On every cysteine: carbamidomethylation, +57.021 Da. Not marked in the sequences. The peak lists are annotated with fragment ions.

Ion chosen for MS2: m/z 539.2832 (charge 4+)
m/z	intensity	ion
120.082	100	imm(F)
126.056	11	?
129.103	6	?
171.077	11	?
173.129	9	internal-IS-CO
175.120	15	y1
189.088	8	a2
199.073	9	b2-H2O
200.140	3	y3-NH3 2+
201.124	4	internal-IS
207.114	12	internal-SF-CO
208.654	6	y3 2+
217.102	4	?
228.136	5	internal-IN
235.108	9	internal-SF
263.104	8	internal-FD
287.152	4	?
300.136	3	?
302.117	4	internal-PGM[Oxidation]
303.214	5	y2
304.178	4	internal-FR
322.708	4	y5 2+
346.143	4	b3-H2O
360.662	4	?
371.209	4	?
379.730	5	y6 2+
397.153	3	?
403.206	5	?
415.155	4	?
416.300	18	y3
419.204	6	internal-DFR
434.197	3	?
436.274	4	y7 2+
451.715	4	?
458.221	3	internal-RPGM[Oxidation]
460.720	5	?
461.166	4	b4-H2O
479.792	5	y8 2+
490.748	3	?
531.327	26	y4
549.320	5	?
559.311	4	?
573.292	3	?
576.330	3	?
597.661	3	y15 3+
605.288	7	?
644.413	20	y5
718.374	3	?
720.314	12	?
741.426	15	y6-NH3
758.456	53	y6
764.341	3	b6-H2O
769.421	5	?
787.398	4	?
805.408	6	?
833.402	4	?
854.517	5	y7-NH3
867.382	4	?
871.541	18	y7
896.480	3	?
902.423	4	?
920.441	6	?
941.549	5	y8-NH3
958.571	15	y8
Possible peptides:
  ESFDFRPGM[Oxidation]ISINLDLKR (confidence 0.99)
Mods: oxidation on M9 | Monoisotopic mass: 2153.0939 Da | Precursor mass error: +4.5 ppm | Bond coverage: 9 of 17 | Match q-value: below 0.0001 | Protein: S-adenosylmethionine synthase 4 (METK4, Q9LUT2) | Organism: Arabidopsis thaliana

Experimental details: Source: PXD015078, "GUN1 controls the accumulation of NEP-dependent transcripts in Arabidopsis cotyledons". The sample comes from Arabidopsis thaliana. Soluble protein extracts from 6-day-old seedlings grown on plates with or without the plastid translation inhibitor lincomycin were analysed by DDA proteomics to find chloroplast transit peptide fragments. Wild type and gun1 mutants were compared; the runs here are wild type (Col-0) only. Conditions of this sample: strain: Col-0; genotype: wild type; material: seedlings (cotyledons); treatment: none (no lincomycin); time: 6 days after sowing; extract: soluble protein fraction. The proteins were cleaved with trypsin. Instrument | Q Exactive.